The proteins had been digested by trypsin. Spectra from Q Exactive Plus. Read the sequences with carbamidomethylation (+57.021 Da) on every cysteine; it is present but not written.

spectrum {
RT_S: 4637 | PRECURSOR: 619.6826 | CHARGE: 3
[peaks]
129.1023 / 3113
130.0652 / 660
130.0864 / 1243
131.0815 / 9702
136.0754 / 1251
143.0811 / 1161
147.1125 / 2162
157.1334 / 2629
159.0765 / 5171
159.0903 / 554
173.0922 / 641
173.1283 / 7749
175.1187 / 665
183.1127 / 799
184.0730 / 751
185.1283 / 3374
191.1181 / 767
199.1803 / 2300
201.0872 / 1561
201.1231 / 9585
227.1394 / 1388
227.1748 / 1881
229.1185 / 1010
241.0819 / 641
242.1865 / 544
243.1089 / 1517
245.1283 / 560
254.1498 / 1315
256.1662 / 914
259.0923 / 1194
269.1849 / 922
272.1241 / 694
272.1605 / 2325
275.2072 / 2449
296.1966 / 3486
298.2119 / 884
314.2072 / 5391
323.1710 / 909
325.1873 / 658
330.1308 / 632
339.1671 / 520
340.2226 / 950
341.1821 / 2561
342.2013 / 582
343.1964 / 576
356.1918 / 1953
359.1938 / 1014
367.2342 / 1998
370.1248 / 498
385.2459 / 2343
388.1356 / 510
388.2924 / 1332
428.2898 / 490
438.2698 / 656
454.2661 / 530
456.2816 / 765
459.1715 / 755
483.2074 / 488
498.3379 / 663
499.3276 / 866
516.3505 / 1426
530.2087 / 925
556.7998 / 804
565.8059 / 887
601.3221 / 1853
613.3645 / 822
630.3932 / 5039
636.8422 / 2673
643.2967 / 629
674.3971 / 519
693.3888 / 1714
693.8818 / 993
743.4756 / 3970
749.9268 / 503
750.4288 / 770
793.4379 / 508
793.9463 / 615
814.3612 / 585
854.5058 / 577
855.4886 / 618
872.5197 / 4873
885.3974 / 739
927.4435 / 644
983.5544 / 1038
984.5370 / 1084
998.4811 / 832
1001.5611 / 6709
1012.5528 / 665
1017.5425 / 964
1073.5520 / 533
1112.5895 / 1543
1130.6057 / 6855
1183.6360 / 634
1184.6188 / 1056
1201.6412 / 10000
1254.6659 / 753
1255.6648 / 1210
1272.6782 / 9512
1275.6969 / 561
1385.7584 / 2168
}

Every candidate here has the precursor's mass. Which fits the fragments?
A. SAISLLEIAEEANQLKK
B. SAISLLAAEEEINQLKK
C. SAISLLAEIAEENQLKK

Selected: B, SAISLLAAEEEINQLKK. The number of matched b and y ions is 14 for A, 21 for B and 16 for C.

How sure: very high, 99%
Ions assigned: y(10) at 1201.6412, a(2) at 131.0815, internal-IS at 201.1231, y(11) at 1272.6782, internal-IS-CO at 173.1283, y(9) at 1130.6057, y(8) at 1001.5611, internal-ISL at 314.2072, b(2) at 159.0765, y(5) at 630.3932, y(7) at 872.5197, y(6) at 743.4756, internal-ISL-H2O at 296.1966, internal-AI at 185.1283, y(1)-H2O at 129.1023, y(11)++ at 636.8422, internal-AI-CO at 157.1334, b(4)-H2O at 341.1821, y(2) at 275.2072, internal-AISL at 385.2459, b(3) at 272.1605, internal-LL-CO at 199.1803, y(12) at 1385.7584, y(1) at 147.1125, internal-INQ at 356.1918, internal-LL at 227.1748, y(10)++ at 601.3221, y(12)++ at 693.3888, internal-AE at 201.0872, y(9)-H2O at 1112.5895, internal-NQ at 243.1089, y(4) at 516.3505, y(3) at 388.2924, b(3)-H2O at 254.1498, y(1)-NH3 at 130.0864, internal-EE at 259.0923, internal-AA at 143.0811, y(8)-NH3 at 984.5370, y(10)-NH3 at 1184.6188, y(8)-H2O at 983.5544, b(4) at 359.1938, internal-LAA at 256.1662, y(9)++ at 565.8059, internal-LLA at 298.2119, y(4)-NH3 at 499.3276, y(5)-NH3 at 613.3645, y(9)-H2O++ at 556.7998, internal-IS-H2O at 183.1127, y(13)++ isotope at 750.4288, internal-AEEE at 459.1715, y(11)-H2O at 1254.6659, internal-AAE at 272.1241, y(4)-H2O at 498.3379, internal-AE-CO at 173.0922, internal-EE-H2O at 241.0819, y(10)-H2O at 1183.6360, internal-AEE at 330.1308, y(7)-NH3 at 855.4886, y(14)++ isotope at 793.9463, y(7)-H2O at 854.5058, internal-LK at 242.1865, b(5)-H2O at 454.2661, internal-EEE at 388.1356, y(14)++ at 793.4379, y(13)++ at 749.9268, internal-EEE-H2O at 370.1248